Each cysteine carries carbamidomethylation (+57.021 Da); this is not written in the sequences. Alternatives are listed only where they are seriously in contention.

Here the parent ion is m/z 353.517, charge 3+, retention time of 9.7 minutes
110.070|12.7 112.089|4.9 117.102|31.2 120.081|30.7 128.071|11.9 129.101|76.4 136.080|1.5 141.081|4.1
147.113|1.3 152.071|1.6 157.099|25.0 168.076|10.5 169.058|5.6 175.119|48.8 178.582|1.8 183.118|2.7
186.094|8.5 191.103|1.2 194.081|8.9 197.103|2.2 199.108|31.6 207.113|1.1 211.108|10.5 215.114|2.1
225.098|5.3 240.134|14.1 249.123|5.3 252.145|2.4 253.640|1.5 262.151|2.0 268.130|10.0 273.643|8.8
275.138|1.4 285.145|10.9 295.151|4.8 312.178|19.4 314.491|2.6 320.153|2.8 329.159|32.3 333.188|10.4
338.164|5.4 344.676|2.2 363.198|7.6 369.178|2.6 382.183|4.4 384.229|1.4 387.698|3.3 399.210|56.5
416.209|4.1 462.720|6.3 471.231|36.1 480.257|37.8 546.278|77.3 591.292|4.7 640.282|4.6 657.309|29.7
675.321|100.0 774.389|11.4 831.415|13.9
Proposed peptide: VQGVEFSHR (secure)
Mods: none
Chemical formula: C46H71N15O14
Calculated mass: 1057.5305 Da
Matched intensity: 60%
Bond coverage: 7 of 8
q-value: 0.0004
Organism: Homo sapiens
Measured neutral mass: 1057.529 Da
Stretches of unproven order: V1-Q2
Matched peaks: 675.321 = y5, 546.278 = y4, 399.210 = y3, 175.119 = y1, 471.231 = y8-H2O++, 329.159 = y5-H2O++, 120.081 = imm F, 657.309 = y5-H2O, 312.178 = y2, 831.415 = y7, 110.070 = imm H, 774.389 = y6, 211.108 = b2-NH3, 268.130 = b3-NH3, 273.643 = y4++, 338.164 = y5++, 225.098 = internal SH, 295.151 = y2-NH3, 382.183 = y3-NH3, 416.209 = y7++, 387.698 = y6++, 197.103 = internal SH-CO, 191.103 = y3-H2O++

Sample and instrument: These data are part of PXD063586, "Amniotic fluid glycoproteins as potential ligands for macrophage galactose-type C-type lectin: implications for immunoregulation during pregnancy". Derived from Homo sapiens. Experimental condition: material: amniotic fluid. For digestion, trypsin was used. Measurements were performed with Orbitrap Exploris 480 as the instrument.